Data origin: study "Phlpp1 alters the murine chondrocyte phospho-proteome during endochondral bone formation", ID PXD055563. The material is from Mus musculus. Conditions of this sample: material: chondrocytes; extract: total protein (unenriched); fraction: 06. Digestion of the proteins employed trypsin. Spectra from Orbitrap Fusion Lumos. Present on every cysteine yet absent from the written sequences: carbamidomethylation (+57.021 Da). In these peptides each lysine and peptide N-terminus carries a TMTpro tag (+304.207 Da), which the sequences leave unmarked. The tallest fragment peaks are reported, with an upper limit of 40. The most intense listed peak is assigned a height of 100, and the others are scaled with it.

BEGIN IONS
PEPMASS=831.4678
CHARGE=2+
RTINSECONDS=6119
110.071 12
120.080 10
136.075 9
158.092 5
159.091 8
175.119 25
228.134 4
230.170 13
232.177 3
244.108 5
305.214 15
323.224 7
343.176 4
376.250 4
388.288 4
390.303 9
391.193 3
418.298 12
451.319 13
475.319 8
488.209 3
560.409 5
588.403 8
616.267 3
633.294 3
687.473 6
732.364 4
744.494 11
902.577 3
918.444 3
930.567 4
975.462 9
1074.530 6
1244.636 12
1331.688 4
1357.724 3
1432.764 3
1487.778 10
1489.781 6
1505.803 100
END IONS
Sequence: LGLVGWVQNTDR
Conf.: confident
PTMs: only the fixed ones | Chemical formula: C68[13C]7H121N19[15N]2O21 | Calculated mass: 1660.9221 Da | Precursor mass error: -0.7 ppm | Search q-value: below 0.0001 | Species: Mus musculus
Peaks accounted for:
mz,ion
158.092,y1-NH3
159.091,imm W
175.119,y1
305.214,whole tag
343.176,VGW internal
390.303,a1
391.193,y3
418.298,b1
475.319,b2
488.209,y4-NH3
560.409,a3
588.403,b3
616.267,y5-NH3
633.294,y5
687.473,b4
732.364,y6
744.494,b5
902.577,a6
918.444,y7
930.567,b6
975.462,y8
1074.530,y9
1244.636,y11